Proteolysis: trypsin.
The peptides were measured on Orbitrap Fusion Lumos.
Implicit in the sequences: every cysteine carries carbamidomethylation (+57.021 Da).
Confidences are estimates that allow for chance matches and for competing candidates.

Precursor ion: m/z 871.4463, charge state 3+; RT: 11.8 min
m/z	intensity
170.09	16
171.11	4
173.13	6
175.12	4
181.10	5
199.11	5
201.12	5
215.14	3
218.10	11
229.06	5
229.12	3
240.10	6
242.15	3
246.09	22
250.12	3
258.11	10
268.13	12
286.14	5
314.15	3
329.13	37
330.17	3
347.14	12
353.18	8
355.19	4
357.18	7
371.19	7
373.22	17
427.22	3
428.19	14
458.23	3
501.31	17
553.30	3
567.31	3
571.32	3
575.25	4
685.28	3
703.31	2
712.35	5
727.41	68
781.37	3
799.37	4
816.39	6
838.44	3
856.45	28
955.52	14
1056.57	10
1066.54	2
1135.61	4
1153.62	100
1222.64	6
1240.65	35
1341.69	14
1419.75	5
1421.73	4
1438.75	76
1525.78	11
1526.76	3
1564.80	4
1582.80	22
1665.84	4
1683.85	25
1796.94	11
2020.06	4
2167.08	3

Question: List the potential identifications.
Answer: {"NMTVEQLLTGSPTSPTVEPEKPTR": 0.99}

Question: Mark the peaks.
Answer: 171.11 = int. PT-CO, 173.13 = int. TV-CO, 175.12 = y1, 181.10 = int. PT-H2O, 199.11 = int. PT, 201.12 = int. TV, 215.14 = int. LT, 218.10 = a2, 229.06 = b2-NH3, 229.12 = int. VE, 240.10 = int. EQ-H2O, 242.15 = int. QL, 246.09 = b2, 258.11 = int. EQ, 268.13 = int. SPT-H2O, 286.14 = int. SPT, 329.13 = b3-H2O, 347.14 = b3, 353.18 = int. EQL-H2O, 355.19 = int. PEK, 357.18 = int. VEQ, 371.19 = int. EQL, 373.22 = y3, 427.22 = int. PTVE, 428.19 = b4-H2O, 501.31 = y4, 575.25 = b5, 703.31 = b6, 727.41 = y6, 799.37 = b7-NH3, 816.39 = b7, 838.44 = y7-H2O, 856.45 = y7, 955.52 = y8, 1056.57 = y9, 1135.61 = y10-H2O, 1153.62 = y10, 1222.64 = y11-H2O, 1240.65 = y11, 1341.69 = y12, 1421.73 = y13-NH3, 1438.75 = y13, 1525.78 = y14, 1564.80 = y15-H2O, 1582.80 = y15, 1665.84 = y16-H2O, 1683.85 = y16, 1796.94 = y17, 2020.06 = y19-H2O